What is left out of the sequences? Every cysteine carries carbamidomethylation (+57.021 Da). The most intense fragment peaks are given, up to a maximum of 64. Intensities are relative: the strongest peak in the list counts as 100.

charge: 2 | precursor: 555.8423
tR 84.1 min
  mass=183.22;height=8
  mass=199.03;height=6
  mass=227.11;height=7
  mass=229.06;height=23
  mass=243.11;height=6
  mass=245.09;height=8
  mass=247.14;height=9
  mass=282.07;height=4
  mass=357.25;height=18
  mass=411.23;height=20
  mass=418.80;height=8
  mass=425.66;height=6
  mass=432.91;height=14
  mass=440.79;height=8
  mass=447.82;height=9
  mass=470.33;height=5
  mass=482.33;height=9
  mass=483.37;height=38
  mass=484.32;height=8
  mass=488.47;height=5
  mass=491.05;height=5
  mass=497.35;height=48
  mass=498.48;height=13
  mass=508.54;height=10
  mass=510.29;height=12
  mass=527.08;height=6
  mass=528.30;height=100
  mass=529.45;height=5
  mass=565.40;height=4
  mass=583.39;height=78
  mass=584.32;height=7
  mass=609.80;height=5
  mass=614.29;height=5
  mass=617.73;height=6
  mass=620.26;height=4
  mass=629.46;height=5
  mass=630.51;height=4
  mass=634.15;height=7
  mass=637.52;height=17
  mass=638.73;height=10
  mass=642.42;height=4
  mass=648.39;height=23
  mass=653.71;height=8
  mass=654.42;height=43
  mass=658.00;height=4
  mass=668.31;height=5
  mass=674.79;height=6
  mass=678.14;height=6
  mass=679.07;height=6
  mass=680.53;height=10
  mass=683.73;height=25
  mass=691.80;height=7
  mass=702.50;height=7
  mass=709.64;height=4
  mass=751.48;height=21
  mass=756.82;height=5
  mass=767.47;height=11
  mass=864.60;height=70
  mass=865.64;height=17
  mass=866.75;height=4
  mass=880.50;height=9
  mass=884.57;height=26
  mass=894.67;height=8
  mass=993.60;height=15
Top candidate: IIKEVPALEV
Estimated confidence: secure
PTMs: none; Molecular formula: C52H91N11O15; Intensity explained: 52%; Bonds covered: 7 of 9; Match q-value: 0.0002; Taxon: Schizosaccharomyces pombe; Precursor neutral mass: 1109.670 Da; Order taken from the database: K3-E4
Fragment matches:
  mass=183.22;height=8 (?)
  mass=199.03;height=6 (?)
  mass=227.11;height=7 (b2)
  mass=229.06;height=23 (y2-H2O)
  mass=243.11;height=6 (?)
  mass=245.09;height=8 (?)
  mass=247.14;height=9 (y2)
  mass=282.07;height=4 (?)
  mass=357.25;height=18 (?)
  mass=411.23;height=20 (?)
  mass=418.80;height=8 (?)
  mass=425.66;height=6 (?)
  mass=432.91;height=14 (b8++)
  mass=440.79;height=8 (?)
  mass=447.82;height=9 (?)
  mass=470.33;height=5 (?)
  mass=482.33;height=9 (?)
  mass=483.37;height=38 (?)
  mass=484.32;height=8 (b4)
  mass=488.47;height=5 (?)
  mass=491.05;height=5 (?)
  mass=497.35;height=48 (b9++)
  mass=498.48;height=13 (?)
  mass=508.54;height=10 (?)
  mass=510.29;height=12 (y5-H2O)
  mass=527.08;height=6 (?)
  mass=528.30;height=100 (y5)
  mass=529.45;height=5 (y5 iso1)
  mass=565.40;height=4 (b5-H2O)
  mass=583.39;height=78 (b5)
  mass=584.32;height=7 (b5 iso1)
  mass=609.80;height=5 (?)
  mass=614.29;height=5 (?)
  mass=617.73;height=6 (?)
  mass=620.26;height=4 (?)
  mass=629.46;height=5 (?)
  mass=630.51;height=4 (?)
  mass=634.15;height=7 (?)
  mass=637.52;height=17 (?)
  mass=638.73;height=10 (?)
  mass=642.42;height=4 (?)
  mass=648.39;height=23 (?)
  mass=653.71;height=8 (?)
  mass=654.42;height=43 (?)
  mass=658.00;height=4 (?)
  mass=668.31;height=5 (?)
  mass=674.79;height=6 (?)
  mass=678.14;height=6 (?)
  mass=679.07;height=6 (?)
  mass=680.53;height=10 (b6)
  mass=683.73;height=25 (?)
  mass=691.80;height=7 (?)
  mass=702.50;height=7 (?)
  mass=709.64;height=4 (?)
  mass=751.48;height=21 (b7)
  mass=756.82;height=5 (?)
  mass=767.47;height=11 (?)
  mass=864.60;height=70 (b8)
  mass=865.64;height=17 (b8 iso1)
  mass=866.75;height=4 (?)
  mass=880.50;height=9 (?)
  mass=884.57;height=26 (y8)
  mass=894.67;height=8 (?)
  mass=993.60;height=15 (b9)

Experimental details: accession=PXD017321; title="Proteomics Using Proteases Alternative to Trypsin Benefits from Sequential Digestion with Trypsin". The biological source of the sample is Schizosaccharomyces pombe OY26. Experimental condition: strain: oy26; material: whole cell lysate; extract: in-gel digest with GluC. The proteins were cleaved with Glu-C. Which instrument and fragmentation? LTQ Orbitrap Elite and CID. Low-resolution MS/MS; allow 0.5 m/z on fragment masses.